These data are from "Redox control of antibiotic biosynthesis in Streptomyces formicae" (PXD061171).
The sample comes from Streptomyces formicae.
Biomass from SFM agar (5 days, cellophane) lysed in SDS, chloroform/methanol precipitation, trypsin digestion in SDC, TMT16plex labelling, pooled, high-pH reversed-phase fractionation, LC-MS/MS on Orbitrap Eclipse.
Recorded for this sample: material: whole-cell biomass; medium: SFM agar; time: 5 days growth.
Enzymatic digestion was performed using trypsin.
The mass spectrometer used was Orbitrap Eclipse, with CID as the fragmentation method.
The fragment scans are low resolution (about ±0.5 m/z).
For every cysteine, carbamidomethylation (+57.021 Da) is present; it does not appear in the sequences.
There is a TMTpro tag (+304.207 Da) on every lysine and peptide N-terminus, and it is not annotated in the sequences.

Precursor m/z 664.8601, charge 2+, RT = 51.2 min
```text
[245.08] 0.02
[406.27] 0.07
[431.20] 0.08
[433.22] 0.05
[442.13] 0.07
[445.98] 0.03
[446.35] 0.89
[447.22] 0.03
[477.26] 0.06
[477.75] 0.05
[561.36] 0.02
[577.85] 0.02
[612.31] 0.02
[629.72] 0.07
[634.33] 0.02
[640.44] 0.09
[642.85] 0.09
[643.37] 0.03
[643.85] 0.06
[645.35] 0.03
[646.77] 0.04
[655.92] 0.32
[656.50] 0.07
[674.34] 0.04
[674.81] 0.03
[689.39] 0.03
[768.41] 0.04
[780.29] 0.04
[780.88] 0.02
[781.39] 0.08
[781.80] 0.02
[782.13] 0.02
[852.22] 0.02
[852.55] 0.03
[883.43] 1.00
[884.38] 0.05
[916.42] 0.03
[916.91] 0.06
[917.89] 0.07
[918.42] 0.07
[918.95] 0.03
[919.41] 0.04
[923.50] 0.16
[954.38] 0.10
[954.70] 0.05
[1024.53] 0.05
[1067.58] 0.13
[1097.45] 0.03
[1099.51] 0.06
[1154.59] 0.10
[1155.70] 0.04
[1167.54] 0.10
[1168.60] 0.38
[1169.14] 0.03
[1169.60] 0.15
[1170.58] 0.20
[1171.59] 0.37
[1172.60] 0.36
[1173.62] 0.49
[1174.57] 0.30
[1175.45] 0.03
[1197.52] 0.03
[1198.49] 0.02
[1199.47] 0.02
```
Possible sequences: {"TAYQDALSR": 0.99}
Mods: only the fixed ones
Calculated monoisotopic mass: 1327.7057 Da
Precursor error: -0.0 ppm
Share of listed intensity explained: 45%
Cleavages seen: 8 of 8
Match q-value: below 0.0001
From protein: ABC transporter sugar-binding protein (KY5_2552, A0A291Q707)
Location: 380-388
Species: Streptomyces formicae
Order not shown by the fragments: none
Peak assignments:
| m/z | ion |
|---|---|
| 245.08 | y2-NH3 |
| 406.27 | b1 |
| 446.35 | y4 |
| 447.22 | y4 M+1 |
| 477.26 | b2 |
| 561.36 | y5 |
| 612.31 | a3 |
| 640.44 | b3 |
| 655.92 | prec-H2O++ |
| 689.39 | y6 |
| 768.41 | b4 |
| 852.55 | y7 |
| 883.43 | b5 |
| 884.38 | b5 M+1 |
| 923.50 | y8 |
| 954.38 | b6 |
| 1067.58 | b7 |
| 1154.59 | b8 |
| 1155.70 | b8 M+1 |